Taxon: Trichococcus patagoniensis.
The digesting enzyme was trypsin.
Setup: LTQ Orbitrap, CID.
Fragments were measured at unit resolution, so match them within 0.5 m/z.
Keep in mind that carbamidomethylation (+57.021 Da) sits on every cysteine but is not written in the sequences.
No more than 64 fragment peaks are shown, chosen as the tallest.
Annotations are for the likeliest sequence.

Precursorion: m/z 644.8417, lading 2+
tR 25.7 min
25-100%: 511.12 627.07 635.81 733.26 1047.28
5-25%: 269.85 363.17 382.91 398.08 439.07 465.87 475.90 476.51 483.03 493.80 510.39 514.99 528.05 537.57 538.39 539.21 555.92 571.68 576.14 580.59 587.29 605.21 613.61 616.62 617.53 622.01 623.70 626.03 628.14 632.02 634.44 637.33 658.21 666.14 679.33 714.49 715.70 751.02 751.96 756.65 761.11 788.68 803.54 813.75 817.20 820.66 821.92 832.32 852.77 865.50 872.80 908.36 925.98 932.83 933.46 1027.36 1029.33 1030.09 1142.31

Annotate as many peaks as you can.
363.17,y_3
605.21,y_5
733.26,y_6
832.32,y_7
933.46,y_8
1047.28,y_9
1027.36,b_10
587.29,y_5-H2O
1029.33,y_9-H2O
439.07,b_5-H2O
666.14,b_7-H2O
908.36,b_9-H2O
635.81,prec-H2O++

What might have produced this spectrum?
AGINTVQELTDK
Conf.: 99%